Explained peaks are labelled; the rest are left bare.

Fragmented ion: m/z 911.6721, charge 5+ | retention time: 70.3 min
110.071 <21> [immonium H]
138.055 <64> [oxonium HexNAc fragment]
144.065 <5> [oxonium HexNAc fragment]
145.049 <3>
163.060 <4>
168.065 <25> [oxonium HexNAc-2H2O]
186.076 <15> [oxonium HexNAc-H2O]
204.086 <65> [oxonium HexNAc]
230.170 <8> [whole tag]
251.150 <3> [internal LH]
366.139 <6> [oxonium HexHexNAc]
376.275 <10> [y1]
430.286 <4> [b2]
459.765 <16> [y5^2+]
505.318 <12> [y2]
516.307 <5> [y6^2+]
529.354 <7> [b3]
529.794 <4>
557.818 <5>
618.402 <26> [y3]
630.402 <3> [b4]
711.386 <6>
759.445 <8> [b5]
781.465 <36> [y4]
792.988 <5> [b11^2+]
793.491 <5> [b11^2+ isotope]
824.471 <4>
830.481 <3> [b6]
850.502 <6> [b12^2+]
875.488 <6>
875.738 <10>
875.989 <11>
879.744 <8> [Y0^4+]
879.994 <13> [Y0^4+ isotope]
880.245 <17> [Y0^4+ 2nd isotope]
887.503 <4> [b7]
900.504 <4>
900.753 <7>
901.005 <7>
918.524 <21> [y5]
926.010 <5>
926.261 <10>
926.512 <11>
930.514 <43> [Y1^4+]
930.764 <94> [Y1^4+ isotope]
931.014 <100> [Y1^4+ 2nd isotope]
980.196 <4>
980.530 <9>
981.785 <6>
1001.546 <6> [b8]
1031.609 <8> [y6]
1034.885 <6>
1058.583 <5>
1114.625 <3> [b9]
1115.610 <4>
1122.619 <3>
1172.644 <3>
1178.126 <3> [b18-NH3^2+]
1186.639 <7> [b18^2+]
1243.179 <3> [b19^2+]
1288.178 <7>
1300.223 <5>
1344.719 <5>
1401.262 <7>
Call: [TMT6plex]-TVVTEAGNLLK[TMT6plex]DNATQEEILHYLEK[TMT6plex] with an N-glycan of about 1038 Da, composition not settled
Certainty: 0.90
Other possibilities: none
Neutral mass: 4553.324 Da

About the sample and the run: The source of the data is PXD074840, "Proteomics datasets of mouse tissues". Sample origin: Mus musculus. The sample: strain: C57BL/6N; sex: male and female mixed in TMT set. Digestion of the proteins employed trypsin. Spectra were acquired by HCD fragmentation; the instrument was Orbitrap Exploris 240.